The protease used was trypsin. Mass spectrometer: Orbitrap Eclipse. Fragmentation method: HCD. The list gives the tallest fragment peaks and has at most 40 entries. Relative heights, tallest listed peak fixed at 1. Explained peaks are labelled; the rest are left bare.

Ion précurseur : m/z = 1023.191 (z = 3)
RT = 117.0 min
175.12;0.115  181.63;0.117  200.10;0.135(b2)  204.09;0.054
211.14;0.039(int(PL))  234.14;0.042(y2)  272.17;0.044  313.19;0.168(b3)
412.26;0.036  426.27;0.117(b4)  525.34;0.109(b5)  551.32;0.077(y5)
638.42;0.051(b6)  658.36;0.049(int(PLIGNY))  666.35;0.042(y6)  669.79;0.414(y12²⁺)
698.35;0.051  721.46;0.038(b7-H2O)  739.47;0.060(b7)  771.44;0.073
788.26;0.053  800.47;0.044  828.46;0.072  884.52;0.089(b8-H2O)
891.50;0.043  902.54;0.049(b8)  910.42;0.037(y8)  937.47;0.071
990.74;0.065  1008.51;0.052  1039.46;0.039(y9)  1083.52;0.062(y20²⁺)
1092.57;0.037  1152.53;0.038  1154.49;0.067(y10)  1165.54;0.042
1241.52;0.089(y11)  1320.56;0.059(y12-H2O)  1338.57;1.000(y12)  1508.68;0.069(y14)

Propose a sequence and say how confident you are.
AQILVLTYPLIGNYGIPSDEEDDFGLSK (almost certain, 99%)

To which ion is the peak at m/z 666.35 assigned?
At m/z 666.35 the ion is y6, which denotes the last 6 residues (DFGLSK), charge 1+.